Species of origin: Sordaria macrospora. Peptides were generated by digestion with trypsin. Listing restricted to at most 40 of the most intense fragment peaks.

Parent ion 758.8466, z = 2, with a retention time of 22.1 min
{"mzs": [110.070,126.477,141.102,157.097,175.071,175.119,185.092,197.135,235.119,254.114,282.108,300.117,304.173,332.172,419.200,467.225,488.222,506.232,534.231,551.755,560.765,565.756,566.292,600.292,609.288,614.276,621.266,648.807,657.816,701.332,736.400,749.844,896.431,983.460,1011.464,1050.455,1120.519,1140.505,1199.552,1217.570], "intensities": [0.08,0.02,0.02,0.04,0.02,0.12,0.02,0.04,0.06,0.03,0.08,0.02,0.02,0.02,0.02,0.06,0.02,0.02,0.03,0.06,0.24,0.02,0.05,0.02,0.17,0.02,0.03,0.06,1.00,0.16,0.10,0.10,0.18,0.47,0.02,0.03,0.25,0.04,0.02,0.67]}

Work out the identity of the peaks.
y1 +R	175.119
y3 +YE	467.225
y4 +V	566.292
y6 +GI	736.400
y7 +C(cam)	896.431
y8 +S	983.460
y9 +H	1120.519
y9++	560.765
y10 +P	1217.570
y10++	609.288
y11++ +P	657.816
y12++ +S	701.332
b3 +DSP	300.117
b5 +PH	534.231
b6 +S	621.266
b10	1050.455
y9-H2O++	551.755
y10-H2O	1199.552
y11-H2O++	648.807
b3-H2O	282.108
a2	175.071
a5	506.232
prec-H2O++	749.844
SP-CO internal	157.097
SP internal	185.092
PH internal	235.119
PPH internal	332.172
SPPH internal	419.200
immonium H	110.070

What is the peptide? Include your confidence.
- DSPPHSC(cam)GIVYER: almost certain

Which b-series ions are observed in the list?
b3, b5, b6 and b10.

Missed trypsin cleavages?
None were missed.

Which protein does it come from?
Nuclease S1 (SMACR_01596, A0A8S8ZWP7), residues 86 to 98.

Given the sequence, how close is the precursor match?
By calculation the m/z is 758.8461, which means an error of +0.7 ppm.